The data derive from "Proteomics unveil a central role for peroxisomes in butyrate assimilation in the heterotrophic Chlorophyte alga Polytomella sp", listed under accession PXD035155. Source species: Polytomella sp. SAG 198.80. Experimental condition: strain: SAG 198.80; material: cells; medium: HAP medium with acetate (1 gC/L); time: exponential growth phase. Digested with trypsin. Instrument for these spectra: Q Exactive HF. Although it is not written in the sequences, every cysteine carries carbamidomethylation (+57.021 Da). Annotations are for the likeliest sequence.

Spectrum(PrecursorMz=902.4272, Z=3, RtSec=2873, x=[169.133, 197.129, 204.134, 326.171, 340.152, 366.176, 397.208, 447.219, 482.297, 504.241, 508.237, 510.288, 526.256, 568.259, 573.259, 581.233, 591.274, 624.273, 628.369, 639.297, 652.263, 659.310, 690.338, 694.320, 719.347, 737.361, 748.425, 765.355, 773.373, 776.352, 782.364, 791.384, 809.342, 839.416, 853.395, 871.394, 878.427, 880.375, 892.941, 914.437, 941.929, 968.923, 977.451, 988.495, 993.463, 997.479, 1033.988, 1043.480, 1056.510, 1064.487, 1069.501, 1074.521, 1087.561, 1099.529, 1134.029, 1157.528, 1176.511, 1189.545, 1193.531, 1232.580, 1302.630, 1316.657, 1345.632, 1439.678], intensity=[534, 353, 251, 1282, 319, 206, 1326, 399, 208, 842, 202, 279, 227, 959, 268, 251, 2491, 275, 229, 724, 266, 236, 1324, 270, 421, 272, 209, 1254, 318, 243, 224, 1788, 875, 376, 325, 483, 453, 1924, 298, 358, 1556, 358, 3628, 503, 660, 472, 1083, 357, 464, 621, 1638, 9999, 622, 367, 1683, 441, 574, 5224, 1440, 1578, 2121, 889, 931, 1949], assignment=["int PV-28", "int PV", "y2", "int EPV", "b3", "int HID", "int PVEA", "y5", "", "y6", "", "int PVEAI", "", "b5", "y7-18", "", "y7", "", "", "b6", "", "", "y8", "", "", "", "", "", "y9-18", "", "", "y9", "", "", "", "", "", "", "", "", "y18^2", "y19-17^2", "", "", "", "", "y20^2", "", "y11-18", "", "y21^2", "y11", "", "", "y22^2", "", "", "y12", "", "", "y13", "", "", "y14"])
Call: [Acetyl]-AEPVEAIAGEEQHIDPWTVSGGADGK
Confidence: firm, 99%
Mods: acetylation on the N-terminus
Formula: C117H177N31O43
Mass error: -0.7 ppm
Intensity explained: 63%
Cleavages seen: 15 of 25
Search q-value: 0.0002
Protein: Tryptophan--tRNA ligase, cytoplasmic (PPAR00522_LOCUS8637, A0A7S0YEQ1)
Neutral mass: 2704.260 Da
Residues the ladder does not order: A1-P3, I7-A8, G9-Q12, P16-W17, G22-D24, G25-K26